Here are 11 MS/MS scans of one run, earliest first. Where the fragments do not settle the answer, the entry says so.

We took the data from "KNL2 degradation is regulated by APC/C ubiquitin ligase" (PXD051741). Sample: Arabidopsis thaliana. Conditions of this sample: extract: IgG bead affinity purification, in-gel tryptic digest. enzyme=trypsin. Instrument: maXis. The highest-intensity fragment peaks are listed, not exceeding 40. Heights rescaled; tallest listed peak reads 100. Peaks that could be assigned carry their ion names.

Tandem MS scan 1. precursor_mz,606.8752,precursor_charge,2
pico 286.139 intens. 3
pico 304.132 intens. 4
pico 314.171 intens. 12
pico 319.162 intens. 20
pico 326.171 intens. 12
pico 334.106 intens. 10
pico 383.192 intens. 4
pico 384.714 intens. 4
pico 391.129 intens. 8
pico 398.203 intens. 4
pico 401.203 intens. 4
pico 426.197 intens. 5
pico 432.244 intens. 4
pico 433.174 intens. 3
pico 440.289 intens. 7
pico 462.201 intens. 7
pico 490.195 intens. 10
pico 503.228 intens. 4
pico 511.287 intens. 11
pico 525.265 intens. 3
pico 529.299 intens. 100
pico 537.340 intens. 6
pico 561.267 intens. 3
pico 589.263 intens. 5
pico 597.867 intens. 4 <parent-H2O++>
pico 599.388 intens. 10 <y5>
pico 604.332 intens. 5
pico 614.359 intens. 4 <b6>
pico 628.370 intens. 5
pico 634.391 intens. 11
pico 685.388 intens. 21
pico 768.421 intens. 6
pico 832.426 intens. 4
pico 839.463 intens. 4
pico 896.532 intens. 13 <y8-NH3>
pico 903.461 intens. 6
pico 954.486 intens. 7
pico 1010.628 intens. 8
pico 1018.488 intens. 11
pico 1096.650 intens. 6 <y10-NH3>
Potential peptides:
1. VSLGTRPITLR - 0.60
Observed mass: 1211.736 Da

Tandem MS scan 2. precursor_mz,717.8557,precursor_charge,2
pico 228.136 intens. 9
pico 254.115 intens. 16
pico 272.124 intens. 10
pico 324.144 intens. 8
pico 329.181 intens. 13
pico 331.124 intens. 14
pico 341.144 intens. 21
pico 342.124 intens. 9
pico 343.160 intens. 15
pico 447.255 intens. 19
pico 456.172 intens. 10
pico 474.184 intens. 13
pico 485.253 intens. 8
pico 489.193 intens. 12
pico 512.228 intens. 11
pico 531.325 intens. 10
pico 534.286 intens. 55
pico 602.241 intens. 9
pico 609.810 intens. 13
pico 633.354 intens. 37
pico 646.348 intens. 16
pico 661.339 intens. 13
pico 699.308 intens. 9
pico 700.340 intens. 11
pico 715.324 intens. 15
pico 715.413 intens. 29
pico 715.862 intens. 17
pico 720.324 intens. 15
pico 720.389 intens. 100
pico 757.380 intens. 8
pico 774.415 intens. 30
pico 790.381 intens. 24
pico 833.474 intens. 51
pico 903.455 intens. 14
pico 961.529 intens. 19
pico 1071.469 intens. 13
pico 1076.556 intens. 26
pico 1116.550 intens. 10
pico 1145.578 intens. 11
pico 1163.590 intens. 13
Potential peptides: unidentified
Observed mass: 1433.697 Da
Part of the spectrum fits: KGM[+15.9949]SQLELEDQVQDDLKR [z=3] - y4 531.325, y5 646.348, y6 774.415, b7 790.381, b8 903.455

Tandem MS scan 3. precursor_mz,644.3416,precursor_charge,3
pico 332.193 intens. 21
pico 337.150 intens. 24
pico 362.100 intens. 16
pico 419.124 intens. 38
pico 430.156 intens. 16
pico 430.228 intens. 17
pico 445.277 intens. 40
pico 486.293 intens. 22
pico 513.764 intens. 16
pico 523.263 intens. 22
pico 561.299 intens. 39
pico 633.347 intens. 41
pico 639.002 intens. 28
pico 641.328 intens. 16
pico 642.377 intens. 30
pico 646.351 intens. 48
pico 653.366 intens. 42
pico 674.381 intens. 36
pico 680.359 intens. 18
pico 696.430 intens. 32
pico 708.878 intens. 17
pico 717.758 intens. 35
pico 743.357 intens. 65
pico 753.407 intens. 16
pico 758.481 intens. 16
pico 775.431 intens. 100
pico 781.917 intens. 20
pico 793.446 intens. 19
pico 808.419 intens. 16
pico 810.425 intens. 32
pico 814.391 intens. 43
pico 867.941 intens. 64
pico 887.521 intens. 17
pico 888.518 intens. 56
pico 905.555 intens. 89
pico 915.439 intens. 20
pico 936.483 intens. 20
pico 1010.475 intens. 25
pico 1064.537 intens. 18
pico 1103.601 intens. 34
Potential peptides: unidentified
Observed mass: 1930.003 Da
Part of the spectrum fits: GQSQLTISDIAR [z=2] - y5 561.299, y6 674.381, y7 775.431, y8 888.518, y10 1103.601

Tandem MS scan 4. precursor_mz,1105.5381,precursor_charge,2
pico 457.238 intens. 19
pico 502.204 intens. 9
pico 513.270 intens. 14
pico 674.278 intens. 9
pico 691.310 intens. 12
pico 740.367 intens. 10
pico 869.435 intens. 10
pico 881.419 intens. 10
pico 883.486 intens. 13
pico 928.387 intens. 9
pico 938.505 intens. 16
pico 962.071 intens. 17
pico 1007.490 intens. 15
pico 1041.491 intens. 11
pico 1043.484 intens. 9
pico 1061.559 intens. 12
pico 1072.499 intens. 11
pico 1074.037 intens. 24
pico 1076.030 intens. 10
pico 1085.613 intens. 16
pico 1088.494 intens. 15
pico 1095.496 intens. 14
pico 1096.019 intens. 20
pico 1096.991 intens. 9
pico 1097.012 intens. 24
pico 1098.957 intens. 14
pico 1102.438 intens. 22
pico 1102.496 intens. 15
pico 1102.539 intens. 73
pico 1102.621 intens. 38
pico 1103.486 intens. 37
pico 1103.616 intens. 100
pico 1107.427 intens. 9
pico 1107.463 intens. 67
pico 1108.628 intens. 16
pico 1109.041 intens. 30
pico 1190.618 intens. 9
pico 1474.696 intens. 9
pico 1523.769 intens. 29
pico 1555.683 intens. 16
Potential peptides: none found
Observed mass: 2209.062 Da

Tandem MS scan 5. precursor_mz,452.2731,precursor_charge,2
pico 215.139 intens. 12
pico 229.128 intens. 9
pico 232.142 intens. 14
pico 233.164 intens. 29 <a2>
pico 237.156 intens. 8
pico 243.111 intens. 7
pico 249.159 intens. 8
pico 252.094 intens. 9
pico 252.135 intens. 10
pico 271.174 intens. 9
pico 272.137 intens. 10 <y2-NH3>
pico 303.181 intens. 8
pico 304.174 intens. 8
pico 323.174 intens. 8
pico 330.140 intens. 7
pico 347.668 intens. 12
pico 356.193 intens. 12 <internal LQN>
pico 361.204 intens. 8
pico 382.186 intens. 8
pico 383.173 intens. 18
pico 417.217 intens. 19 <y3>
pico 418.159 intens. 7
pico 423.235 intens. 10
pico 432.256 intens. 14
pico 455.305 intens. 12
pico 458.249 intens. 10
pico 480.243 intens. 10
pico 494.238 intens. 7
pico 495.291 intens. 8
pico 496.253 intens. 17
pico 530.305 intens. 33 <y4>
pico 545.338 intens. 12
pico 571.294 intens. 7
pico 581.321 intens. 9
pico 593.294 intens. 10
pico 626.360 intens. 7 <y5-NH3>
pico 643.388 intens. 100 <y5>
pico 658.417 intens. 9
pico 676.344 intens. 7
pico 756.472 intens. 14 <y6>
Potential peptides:
1. FILLQNR - 0.85
Modifications: none
Mass error: -2.4 ppm
Intensity explained: 42%
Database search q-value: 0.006
From protein: AP-2 complex subunit sigma (AP17, Q84WL9)
Observed mass: 902.532 Da
Stretches of unproven order: Q5-R7

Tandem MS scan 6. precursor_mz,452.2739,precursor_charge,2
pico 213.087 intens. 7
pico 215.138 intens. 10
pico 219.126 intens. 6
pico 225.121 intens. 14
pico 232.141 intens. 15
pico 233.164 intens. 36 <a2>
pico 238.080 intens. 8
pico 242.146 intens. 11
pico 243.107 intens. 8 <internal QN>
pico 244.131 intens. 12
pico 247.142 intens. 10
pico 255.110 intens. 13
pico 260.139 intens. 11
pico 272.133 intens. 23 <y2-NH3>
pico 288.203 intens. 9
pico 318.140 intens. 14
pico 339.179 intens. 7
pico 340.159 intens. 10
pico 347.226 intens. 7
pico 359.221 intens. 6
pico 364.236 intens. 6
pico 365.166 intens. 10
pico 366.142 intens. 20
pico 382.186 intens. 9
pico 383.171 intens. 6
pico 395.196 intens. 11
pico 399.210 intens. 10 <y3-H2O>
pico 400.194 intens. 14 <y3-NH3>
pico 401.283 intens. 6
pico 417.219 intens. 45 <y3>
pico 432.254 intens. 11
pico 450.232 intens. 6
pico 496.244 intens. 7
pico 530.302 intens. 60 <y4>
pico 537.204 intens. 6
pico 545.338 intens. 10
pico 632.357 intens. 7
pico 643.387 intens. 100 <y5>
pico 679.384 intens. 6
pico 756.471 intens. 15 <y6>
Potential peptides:
1. FILLQNR - 0.90
Modifications: none
Mass error: -0.6 ppm
Intensity explained: 52%
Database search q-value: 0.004
From protein: AP-2 complex subunit sigma (AP17, Q84WL9)
Observed mass: 902.533 Da
Stretches of unproven order: Q5-R7

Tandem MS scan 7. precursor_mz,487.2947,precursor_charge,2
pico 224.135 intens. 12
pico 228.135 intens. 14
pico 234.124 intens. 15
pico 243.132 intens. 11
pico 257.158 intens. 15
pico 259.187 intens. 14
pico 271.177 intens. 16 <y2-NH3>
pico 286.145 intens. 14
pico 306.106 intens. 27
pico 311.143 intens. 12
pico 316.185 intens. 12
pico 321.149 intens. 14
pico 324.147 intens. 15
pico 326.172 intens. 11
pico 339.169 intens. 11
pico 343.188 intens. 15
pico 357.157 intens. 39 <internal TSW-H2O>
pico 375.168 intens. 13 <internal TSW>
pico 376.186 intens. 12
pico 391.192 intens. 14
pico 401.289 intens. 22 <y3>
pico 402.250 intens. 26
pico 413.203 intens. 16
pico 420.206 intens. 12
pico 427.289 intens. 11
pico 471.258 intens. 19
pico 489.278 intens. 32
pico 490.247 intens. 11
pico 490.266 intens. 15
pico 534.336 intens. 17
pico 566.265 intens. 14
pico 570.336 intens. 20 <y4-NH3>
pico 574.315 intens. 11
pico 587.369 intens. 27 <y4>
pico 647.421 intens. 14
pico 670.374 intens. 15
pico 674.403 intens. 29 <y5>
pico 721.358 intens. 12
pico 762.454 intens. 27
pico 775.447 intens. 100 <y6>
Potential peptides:
1. VVTSWLLR - 0.85
Modifications: none
Mass error: -0.8 ppm
Intensity explained: 35%
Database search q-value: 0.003
Observed mass: 972.575 Da
Stretches of unproven order: L6-R8

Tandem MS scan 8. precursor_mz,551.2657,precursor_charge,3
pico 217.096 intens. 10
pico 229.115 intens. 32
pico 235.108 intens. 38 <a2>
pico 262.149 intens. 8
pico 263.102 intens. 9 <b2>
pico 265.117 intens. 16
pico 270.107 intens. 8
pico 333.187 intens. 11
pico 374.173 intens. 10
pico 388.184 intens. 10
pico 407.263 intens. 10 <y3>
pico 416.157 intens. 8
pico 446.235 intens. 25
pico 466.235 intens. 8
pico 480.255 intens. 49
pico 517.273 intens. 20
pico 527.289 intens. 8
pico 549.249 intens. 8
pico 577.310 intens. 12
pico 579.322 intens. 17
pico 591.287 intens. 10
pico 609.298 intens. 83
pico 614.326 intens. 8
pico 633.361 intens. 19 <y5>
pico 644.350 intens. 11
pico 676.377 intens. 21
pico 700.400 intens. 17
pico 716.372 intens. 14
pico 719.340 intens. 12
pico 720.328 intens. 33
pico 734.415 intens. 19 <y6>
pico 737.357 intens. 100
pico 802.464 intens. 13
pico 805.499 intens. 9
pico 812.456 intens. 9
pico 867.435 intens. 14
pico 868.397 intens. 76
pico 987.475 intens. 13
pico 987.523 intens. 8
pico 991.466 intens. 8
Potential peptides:
1. DFQQFDHTPEFLK - 0.65
Observed mass: 1650.775 Da

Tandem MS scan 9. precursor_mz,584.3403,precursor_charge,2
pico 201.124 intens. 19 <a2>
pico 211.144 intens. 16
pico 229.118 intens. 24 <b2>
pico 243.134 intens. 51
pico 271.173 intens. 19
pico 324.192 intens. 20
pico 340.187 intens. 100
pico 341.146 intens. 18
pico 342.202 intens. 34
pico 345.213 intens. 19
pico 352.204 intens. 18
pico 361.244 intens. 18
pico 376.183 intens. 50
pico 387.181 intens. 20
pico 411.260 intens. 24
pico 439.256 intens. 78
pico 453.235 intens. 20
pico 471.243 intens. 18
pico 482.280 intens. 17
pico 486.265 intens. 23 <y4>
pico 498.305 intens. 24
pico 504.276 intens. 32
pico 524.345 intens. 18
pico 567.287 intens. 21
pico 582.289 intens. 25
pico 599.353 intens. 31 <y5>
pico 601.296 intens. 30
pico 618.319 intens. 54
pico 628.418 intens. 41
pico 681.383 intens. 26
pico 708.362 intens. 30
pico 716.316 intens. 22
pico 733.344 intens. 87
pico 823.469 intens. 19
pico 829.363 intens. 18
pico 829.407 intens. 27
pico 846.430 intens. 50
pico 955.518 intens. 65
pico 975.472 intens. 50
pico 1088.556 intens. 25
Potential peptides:
1. LDGGILLDVPR - 0.70
Observed mass: 1166.666 Da

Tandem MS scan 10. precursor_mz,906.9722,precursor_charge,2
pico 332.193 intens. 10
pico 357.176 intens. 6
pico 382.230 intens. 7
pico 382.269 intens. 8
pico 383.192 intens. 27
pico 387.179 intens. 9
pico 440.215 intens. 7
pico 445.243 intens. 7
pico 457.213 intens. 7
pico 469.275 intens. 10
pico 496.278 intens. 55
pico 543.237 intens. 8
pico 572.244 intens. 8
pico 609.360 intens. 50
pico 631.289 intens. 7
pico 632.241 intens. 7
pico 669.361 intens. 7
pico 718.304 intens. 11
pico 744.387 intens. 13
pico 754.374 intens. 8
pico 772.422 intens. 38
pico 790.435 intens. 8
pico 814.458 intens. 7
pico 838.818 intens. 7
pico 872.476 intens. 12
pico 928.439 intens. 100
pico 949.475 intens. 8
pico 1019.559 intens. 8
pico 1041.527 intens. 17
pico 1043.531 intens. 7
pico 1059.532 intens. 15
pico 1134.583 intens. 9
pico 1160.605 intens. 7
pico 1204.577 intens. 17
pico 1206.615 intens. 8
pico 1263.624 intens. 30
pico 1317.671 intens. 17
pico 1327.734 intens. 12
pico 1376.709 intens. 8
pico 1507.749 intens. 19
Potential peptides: unknown
Observed mass: 1811.930 Da

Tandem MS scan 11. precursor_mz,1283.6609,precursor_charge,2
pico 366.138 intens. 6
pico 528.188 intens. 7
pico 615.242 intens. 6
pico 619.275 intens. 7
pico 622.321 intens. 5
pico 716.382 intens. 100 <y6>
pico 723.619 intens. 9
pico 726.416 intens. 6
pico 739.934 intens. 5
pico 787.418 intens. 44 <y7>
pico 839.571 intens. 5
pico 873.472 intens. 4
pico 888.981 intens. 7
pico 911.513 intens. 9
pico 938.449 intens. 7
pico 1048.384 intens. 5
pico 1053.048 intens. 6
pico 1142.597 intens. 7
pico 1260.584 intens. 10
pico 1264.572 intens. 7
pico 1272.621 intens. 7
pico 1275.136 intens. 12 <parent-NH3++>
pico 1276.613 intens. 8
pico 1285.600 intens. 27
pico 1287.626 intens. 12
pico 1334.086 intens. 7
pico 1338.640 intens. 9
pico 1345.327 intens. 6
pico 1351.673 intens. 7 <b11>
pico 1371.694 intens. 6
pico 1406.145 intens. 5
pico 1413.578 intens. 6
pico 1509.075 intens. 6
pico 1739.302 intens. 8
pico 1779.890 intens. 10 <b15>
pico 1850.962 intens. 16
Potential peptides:
1. VTFLELYNEEISDLLAPEETIK - 0.60
Observed mass: 2565.307 Da